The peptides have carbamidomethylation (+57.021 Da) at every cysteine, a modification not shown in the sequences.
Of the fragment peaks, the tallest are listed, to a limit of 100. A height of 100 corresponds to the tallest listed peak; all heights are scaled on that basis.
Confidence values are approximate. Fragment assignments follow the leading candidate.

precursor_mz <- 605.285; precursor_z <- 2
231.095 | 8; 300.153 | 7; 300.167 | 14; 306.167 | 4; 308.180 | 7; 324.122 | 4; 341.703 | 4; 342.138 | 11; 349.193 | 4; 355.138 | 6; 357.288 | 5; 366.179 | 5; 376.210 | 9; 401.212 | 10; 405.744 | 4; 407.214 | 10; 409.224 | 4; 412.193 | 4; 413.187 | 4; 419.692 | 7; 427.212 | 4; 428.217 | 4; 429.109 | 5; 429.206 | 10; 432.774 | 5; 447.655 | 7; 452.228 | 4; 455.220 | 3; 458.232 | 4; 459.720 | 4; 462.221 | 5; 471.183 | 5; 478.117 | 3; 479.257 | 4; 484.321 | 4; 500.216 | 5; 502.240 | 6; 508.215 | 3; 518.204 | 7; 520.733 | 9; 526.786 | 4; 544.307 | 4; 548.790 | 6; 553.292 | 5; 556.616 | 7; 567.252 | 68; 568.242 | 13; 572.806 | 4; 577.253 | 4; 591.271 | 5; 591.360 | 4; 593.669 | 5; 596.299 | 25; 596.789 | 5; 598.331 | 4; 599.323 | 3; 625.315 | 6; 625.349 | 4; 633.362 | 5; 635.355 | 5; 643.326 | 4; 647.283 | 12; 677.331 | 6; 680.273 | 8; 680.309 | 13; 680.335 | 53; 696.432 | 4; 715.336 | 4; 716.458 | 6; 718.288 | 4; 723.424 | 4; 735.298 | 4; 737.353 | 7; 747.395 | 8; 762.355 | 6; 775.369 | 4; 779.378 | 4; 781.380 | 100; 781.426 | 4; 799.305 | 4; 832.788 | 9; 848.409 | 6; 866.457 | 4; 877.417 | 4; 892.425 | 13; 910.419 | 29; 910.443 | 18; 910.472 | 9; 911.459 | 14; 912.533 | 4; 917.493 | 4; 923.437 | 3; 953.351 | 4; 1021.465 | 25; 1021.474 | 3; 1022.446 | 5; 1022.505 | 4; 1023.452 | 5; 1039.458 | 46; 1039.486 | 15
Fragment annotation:
781.380,y6+
567.252,y4+
680.335,y5+
1039.458,y8+
910.419,y7+
1021.465,y8-H2O+
892.425,y7-H2O+
429.206,b4+
407.214,y3+
300.153,b3+
625.315,b6-H2O+
1023.452,y8-NH3+ iso1
1022.446,y8-NH3+
643.326,b6+
306.167,y2+
Peptide matches:
* GLEETLCTMR: secure, 99%
Calculated monoisotopic mass: 1208.5529 Da | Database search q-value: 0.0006 | Protein match: 12S seed storage protein CRB (CRB, P15456) | Residues: 270-279 | Protein's organism: Arabidopsis thaliana

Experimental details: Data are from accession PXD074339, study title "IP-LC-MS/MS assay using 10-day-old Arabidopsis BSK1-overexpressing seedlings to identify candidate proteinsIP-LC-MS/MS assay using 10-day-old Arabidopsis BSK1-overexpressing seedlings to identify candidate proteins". Species: Arabidopsis thaliana. Conditions of this sample: material: seedlings; time: 10 days; extract: anti-GFP immunoprecipitation. Digest: trypsin. Which instrument and fragmentation? timsTOF Pro and CID.